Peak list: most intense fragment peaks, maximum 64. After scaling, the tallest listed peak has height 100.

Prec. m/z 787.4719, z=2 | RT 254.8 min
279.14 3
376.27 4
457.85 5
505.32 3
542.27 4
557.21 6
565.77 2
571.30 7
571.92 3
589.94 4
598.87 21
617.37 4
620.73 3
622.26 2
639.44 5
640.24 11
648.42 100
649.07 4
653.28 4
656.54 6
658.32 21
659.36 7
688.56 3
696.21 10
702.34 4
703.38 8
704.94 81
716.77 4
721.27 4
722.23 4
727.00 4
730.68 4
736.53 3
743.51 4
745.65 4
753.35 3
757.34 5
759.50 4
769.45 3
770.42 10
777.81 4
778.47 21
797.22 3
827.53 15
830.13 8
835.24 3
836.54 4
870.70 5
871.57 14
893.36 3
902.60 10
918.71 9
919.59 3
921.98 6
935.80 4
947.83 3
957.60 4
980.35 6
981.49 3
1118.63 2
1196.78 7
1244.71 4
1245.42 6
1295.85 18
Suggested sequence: (tmt)-LITVNTPDLVLF - 90%
Modified residues: a TMT 6/10/11-plex tag on the N-terminus; Theoretical neutral mass: 1572.9330 Da; Precursor mass error: -2.4 ppm; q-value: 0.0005; Protein match: Signal recognition particle receptor subunit alpha (Srpra, Q3KRC3); Termini: one end was not made by the enzyme; Stretches of unproven order: L1-I2, T3-V4, P7-L9, L11-F12
Identified fragments: 279.14 = y2; 656.54 = b4; 703.38 = y6; 770.42 = b5; 778.47 = precursor-H2O 2+; 871.57 = b6; 918.71 = y8; 919.59 = y8 isotope; 1118.63 = y10; 1196.78 = b9; 1295.85 = b10

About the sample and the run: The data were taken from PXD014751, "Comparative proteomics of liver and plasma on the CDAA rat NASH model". The sample derives from Rattus norvegicus. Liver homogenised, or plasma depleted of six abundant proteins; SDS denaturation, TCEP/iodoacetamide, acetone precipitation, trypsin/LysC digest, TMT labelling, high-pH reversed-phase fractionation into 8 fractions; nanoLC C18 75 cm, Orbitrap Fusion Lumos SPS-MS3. Sample details: strain: Han Wistar (RjHan:WI); time: 12 weeks on diet; diet: CDAA and CSAA animals mixed in one TMT plex. Proteolysis was carried out with trypsin. Note that the data were acquired on Orbitrap Fusion Lumos with CID fragmentation. Expect fragment mass errors of up to 0.5 m/z.